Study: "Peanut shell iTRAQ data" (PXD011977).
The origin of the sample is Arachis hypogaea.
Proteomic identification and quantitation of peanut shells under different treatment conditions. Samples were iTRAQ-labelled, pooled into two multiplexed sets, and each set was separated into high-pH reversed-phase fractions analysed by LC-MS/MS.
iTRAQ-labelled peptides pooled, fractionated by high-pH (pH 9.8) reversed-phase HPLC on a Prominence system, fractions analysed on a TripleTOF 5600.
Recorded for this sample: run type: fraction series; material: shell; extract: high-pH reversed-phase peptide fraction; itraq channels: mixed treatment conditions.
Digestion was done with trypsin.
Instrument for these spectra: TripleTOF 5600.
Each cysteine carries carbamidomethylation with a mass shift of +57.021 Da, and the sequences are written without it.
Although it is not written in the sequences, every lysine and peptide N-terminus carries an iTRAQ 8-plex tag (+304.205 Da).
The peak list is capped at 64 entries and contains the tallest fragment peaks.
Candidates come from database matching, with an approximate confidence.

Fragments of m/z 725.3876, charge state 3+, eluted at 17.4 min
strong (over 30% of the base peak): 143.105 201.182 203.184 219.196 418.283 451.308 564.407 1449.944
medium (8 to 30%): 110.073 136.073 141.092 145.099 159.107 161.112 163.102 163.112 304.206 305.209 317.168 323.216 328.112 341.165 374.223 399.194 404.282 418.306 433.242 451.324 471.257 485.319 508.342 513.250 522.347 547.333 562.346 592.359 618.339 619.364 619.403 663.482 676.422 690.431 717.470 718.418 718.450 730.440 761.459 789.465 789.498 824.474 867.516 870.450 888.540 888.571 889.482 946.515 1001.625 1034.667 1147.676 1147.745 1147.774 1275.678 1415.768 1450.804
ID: not identified
Neutral mass: 2173.141 Da